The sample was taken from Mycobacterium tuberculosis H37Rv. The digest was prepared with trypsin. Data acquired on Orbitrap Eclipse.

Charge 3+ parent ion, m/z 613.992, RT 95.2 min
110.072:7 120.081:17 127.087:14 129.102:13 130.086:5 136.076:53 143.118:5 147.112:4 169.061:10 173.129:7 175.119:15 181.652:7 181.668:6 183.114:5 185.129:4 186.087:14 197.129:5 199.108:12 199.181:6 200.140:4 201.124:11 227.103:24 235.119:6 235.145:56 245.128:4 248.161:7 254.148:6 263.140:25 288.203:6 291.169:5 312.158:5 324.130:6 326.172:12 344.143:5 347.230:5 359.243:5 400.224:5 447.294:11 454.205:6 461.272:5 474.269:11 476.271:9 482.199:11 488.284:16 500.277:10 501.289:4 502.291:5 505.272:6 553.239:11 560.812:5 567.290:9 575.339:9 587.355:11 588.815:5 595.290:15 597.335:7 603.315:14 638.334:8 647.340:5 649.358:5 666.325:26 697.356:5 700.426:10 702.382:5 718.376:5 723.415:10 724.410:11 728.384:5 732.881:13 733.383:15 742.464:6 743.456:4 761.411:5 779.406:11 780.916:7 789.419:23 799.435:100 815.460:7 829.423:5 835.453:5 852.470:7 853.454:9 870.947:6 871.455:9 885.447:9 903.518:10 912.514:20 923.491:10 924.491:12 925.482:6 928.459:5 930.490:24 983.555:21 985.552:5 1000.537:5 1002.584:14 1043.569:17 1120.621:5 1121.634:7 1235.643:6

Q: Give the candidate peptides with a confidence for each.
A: VYLASADHAIPVDEIAR [firm, 99%]

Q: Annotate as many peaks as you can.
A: 175.119 -> y1; 359.243 -> y3; 488.284 -> y4; 603.315 -> y5; 702.382 -> y6; 799.435 -> y7; 400.224 -> y7²⁺; 912.514 -> y8; 983.555 -> y9; 1120.621 -> y10; 560.812 -> y10²⁺; 1235.643 -> y11; 697.356 -> y13²⁺; 732.881 -> y14²⁺; 789.419 -> y15²⁺; 870.947 -> y16²⁺; 263.140 -> b2; 928.459 -> b9; 780.916 -> y15-NH3²⁺; 245.128 -> b2-H2O; 235.145 -> a2; 312.158 -> internal-PVD; 324.130 -> internal-ADH; 110.072 -> immonium H; 136.076 -> immonium Y; 733.383 -> y14²⁺ 13C; 871.455 -> y16²⁺ 13C; 1121.634 -> y10 13C